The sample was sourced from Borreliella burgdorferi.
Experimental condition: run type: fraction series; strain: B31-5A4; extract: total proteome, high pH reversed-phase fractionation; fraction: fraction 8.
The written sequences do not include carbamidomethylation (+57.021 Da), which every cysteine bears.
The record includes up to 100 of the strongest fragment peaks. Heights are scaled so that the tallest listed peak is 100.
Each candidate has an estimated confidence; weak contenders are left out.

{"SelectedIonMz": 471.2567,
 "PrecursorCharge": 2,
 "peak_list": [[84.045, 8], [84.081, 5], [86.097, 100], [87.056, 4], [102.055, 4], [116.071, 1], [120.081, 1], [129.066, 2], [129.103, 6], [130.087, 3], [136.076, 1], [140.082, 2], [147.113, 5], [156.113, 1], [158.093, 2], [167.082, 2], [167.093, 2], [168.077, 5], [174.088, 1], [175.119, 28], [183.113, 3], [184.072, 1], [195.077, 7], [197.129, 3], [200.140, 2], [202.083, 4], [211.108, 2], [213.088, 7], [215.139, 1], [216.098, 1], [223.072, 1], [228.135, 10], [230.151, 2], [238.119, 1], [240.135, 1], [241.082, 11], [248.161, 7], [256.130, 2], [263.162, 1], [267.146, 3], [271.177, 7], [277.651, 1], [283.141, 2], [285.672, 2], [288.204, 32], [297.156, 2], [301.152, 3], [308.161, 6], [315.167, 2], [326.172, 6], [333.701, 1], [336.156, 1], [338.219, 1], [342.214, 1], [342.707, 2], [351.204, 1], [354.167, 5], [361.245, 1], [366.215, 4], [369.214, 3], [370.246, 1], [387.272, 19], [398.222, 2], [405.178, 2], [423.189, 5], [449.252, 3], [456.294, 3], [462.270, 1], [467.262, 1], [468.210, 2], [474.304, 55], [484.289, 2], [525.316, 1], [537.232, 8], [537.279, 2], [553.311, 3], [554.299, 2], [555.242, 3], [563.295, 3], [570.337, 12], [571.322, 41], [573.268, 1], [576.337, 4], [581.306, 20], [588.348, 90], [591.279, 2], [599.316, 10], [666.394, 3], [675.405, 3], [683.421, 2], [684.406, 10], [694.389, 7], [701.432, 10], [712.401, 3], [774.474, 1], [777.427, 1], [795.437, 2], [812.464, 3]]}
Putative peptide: [Glu->pyro-Glu]-EEINSVLR, very high, 99%
Modified residues: cyclisation to pyroglutamate on the N-terminus; Calculated mass: 940.4978 Da; Share of listed intensity explained: 75%
Ion assignments:
  86.10 imm L/I
  588.35 y5+
  474.30 y4+
  571.32 y5-NH3+
  288.20 y2+
  175.12 y1+
  387.27 y3+
  570.34 y5-H2O+
  241.08 b2+
  701.43 y6+
  684.41 y6-NH3+
  228.14 IN internal
  84.05 a1+
  537.23 b5-H2O+
  271.18 y2-NH3+
  213.09 a2+
  326.17 a3+
  354.17 b3+
  202.08 NS internal
  102.06 imm E
  87.06 imm N
  456.29 y4-H2O+
  812.46 y7-H2O+
  555.24 b5+
  301.15 NSV internal
  285.67 y5-H2O++
  315.17 INS internal
  158.09 y1-NH3+
  342.71 y6-NH3++
  297.16 INS-H2O internal
  683.42 y6-H2O+
  283.14 NSV-H2O internal
  468.21 b4+
  200.14 IN-CO internal
  342.21 y6-H2O++
  336.16 b3-H2O+
  174.09 NS-CO internal
  184.07 NS-H2O internal
  370.25 y3-NH3+
  223.07 b2-H2O+